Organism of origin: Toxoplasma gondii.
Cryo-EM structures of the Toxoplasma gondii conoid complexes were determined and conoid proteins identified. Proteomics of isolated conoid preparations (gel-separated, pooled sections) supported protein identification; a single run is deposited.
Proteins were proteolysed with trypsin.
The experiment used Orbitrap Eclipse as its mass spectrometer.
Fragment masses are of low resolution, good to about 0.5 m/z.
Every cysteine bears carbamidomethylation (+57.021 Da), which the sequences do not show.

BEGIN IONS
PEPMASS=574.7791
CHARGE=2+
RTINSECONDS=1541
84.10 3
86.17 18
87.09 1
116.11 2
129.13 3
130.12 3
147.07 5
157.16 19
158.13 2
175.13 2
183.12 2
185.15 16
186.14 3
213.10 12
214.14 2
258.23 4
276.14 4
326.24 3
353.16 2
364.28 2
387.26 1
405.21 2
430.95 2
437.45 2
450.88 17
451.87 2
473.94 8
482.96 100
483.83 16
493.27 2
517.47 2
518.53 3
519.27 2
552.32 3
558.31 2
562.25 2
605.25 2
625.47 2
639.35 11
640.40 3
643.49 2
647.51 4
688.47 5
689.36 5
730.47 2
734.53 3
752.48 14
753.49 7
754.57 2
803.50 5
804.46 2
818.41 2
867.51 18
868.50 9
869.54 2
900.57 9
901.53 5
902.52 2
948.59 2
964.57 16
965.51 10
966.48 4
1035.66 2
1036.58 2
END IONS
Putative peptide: IAPDLSM(+15.99)EEK
Reliability: 0.99
Modified residues: oxidation on M7
Formula: C48H81N11O19S
Calculated mass: 1147.5431 Da
Precursor mass error: +0.5 ppm
Bonds covered: 9 of 9
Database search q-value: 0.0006
Protein match: Dihydroorotate dehydrogenase (quinone), mitochondrial (TGME49_210790, A0A125YJK1)
Residues: 440-449
Organism: Toxoplasma gondii
Measured neutral mass: 1147.544 Da
Order not fixed by the main ion series: none
Fragment annotation:
y1	147.07
y2	276.14
y3	405.21
y4	552.32
y5	639.35
y6	752.48
y7	867.51
y8	964.57
y8++	482.96
y9	1035.66
y9++	518.53
b2	185.15
y1-H2O	129.13
y1-NH3	130.12
y2-H2O	258.23
y6-H2O	734.53
a2	157.16
y5 isotope	640.40
y6 isotope	753.49
y7 isotope	868.50
y8 isotope	965.51
y9 isotope	1036.58